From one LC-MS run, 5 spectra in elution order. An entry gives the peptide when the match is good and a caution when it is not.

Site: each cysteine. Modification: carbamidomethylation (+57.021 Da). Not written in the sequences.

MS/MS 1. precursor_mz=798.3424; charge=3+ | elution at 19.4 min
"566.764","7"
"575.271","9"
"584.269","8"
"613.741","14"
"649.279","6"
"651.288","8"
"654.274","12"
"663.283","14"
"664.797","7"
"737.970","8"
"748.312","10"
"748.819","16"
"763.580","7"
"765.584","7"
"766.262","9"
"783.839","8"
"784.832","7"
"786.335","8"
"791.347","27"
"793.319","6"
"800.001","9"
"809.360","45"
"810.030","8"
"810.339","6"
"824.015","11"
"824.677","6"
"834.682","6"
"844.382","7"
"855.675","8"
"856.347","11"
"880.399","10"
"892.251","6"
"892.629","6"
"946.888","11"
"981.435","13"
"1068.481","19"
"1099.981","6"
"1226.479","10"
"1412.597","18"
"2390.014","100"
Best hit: RTGGPAY[Phospho]GPSSDVSTASETESEK (prob. 55%)
Peaks accounted for:
"566.764","7" = ?
"575.271","9" = y5-H2O
"584.269","8" = y11(2+)
"613.741","14" = b12(2+)
"649.279","6" = ?
"651.288","8" = ?
"654.274","12" = b13-H2O(2+)
"663.283","14" = b13(2+)
"664.797","7" = ?
"737.970","8" = ?
"748.312","10" = b15-H2O(2+)
"748.819","16" = b15-NH3(2+)
"763.580","7" = ?
"765.584","7" = ?
"766.262","9" = ?
"783.839","8" = b16-H2O(2+)
"784.832","7" = ?
"786.335","8" = ?
"791.347","27" = y7-H2O
"793.319","6" = ?
"800.001","9" = ?
"809.360","45" = y7
"810.030","8" = ?
"810.339","6" = ?
"824.015","11" = ?
"824.677","6" = ?
"834.682","6" = ?
"844.382","7" = ?
"855.675","8" = ?
"856.347","11" = ?
"880.399","10" = y8
"892.251","6" = ?
"892.629","6" = ?
"946.888","11" = ?
"981.435","13" = y9
"1068.481","19" = y10
"1099.981","6" = ?
"1226.479","10" = b12
"1412.597","18" = b14
"2390.014","100" = ?

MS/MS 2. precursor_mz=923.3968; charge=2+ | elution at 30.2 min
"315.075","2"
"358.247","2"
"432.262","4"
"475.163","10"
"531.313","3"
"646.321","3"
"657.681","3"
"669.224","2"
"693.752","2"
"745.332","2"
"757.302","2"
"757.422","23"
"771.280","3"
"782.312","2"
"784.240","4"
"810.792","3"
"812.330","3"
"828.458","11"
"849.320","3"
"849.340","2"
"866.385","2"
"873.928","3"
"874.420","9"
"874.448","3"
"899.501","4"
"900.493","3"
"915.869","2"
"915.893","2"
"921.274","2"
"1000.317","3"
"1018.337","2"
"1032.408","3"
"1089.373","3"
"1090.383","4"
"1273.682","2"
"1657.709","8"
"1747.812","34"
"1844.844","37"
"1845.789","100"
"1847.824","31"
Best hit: TSCGS[Phospho]PNYAAPEVISGR (prob. 85%)
Peaks accounted for:
"315.075","2" = ?
"358.247","2" = ?
"432.262","4" = y4
"475.163","10" = b5-H3PO4
"531.313","3" = ?
"646.321","3" = ?
"657.681","3" = ?
"669.224","2" = ?
"693.752","2" = ?
"745.332","2" = ?
"757.302","2" = ?
"757.422","23" = y7
"771.280","3" = ?
"782.312","2" = ?
"784.240","4" = b7
"810.792","3" = ?
"812.330","3" = ?
"828.458","11" = y8
"849.320","3" = b8-H3PO4
"849.340","2" = ?
"866.385","2" = ?
"873.928","3" = ?
"874.420","9" = precursor-H3PO4(2+)
"874.448","3" = ?
"899.501","4" = y9
"900.493","3" = ?
"915.869","2" = ?
"915.893","2" = ?
"921.274","2" = ?
"1000.317","3" = b9-H2O
"1018.337","2" = b9
"1032.408","3" = ?
"1089.373","3" = b10
"1090.383","4" = b10+i
"1273.682","2" = ?
"1657.709","8" = y15
"1747.812","34" = ?
"1844.844","37" = ?
"1845.789","100" = precursor
"1847.824","31" = ?

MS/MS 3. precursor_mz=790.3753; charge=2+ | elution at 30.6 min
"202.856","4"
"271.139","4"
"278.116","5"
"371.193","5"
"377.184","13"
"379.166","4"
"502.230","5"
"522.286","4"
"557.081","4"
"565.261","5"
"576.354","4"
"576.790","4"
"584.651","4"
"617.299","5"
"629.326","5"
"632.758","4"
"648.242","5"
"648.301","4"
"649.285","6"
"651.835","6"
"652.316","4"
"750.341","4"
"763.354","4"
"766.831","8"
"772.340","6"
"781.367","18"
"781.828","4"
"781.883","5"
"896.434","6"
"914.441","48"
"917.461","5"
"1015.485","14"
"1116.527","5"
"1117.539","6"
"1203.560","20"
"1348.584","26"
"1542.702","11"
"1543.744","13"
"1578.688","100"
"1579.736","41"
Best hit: YNVSTTPY[Phospho]LQSVK (prob. 98%)
Peaks accounted for:
"202.856","4" = ?
"271.139","4" = ?
"278.116","5" = b2
"371.193","5" = ?
"377.184","13" = b3
"379.166","4" = ?
"502.230","5" = ?
"522.286","4" = ?
"557.081","4" = ?
"565.261","5" = b5
"576.354","4" = ?
"576.790","4" = ?
"584.651","4" = ?
"617.299","5" = ?
"629.326","5" = ?
"632.758","4" = ?
"648.242","5" = ?
"648.301","4" = b6-H2O
"649.285","6" = b6-NH3
"651.835","6" = ?
"652.316","4" = ?
"750.341","4" = ?
"763.354","4" = b7
"766.831","8" = ?
"772.340","6" = ?
"781.367","18" = precursor-H2O(2+)
"781.828","4" = ?
"781.883","5" = ?
"896.434","6" = y7-H2O
"914.441","48" = y7
"917.461","5" = ?
"1015.485","14" = y8
"1116.527","5" = y9
"1117.539","6" = y9+i
"1203.560","20" = y10
"1348.584","26" = ?
"1542.702","11" = ?
"1543.744","13" = ?
"1578.688","100" = ?
"1579.736","41" = precursor

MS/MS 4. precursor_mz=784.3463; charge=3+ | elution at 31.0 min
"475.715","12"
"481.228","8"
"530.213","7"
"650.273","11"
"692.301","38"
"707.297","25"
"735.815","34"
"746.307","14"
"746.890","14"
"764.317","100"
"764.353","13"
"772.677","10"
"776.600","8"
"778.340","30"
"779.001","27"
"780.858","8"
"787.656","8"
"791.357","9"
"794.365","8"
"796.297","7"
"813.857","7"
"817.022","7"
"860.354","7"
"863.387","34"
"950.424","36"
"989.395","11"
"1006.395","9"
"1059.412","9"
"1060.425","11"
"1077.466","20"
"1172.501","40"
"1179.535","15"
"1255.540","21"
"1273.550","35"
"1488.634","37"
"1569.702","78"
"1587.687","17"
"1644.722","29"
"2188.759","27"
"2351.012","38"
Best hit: DHT[Phospho]PSQELALTQSVGGDSSADR (prob. 60%) or DHTPS[Phospho]QELALTQSVGGDSSADR (prob. 30%)
The doubt is over which residue is modified.
Peaks accounted for, taking the likeliest candidate:
"475.715","12" = y10(2+)
"481.228","8" = b9-H3PO4(2+)
"530.213","7" = b9(2+)
"650.273","11" = y6
"692.301","38" = b12-H2O(2+)
"707.297","25" = y7
"735.815","34" = b13-H2O(2+)
"746.307","14" = y8-H2O
"746.890","14" = ?
"764.317","100" = y8
"764.353","13" = ?
"772.677","10" = ?
"776.600","8" = ?
"778.340","30" = precursor-H2O(3+)
"779.001","27" = ?
"780.858","8" = ?
"787.656","8" = ?
"791.357","9" = ?
"794.365","8" = b14(2+)
"796.297","7" = ?
"813.857","7" = b15-H2O(2+)
"817.022","7" = ?
"860.354","7" = ?
"863.387","34" = y9
"950.424","36" = y10
"989.395","11" = ?
"1006.395","9" = ?
"1059.412","9" = b9
"1060.425","11" = ?
"1077.466","20" = ?
"1172.501","40" = b10
"1179.535","15" = y12
"1255.540","21" = b11-H2O
"1273.550","35" = b11
"1488.634","37" = b13
"1569.702","78" = b14-H2O
"1587.687","17" = b14
"1644.722","29" = b15
"2188.759","27" = ?
"2351.012","38" = precursor

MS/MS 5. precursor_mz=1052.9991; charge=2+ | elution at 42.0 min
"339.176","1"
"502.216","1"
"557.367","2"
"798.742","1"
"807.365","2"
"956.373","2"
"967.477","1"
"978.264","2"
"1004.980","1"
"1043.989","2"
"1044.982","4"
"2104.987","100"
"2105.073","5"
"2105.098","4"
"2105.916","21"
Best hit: DGIDDESY[Phospho]GQIFKPIISK (prob. 35%) or DGIDDES[Phospho]YGQIFKPIISK (prob. 20%)
The doubt is over which residue is modified.
Peaks accounted for, taking the likeliest candidate:
"339.176","1" = ?
"502.216","1" = ?
"557.367","2" = y5
"798.742","1" = ?
"807.365","2" = ?
"956.373","2" = ?
"967.477","1" = ?
"978.264","2" = ?
"1004.980","1" = ?
"1043.989","2" = precursor-H2O(2+)
"1044.982","4" = ?
"2104.987","100" = precursor
"2105.073","5" = ?
"2105.098","4" = ?
"2105.916","21" = ?

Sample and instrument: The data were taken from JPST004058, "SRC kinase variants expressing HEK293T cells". The sample was sourced from Homo sapiens. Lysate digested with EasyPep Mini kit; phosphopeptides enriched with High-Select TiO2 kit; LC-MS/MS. Sample conditions: strain: HEK293T; material: cell lysate; extract: TiO2 phosphopeptide enrichment. enzyme=trypsin.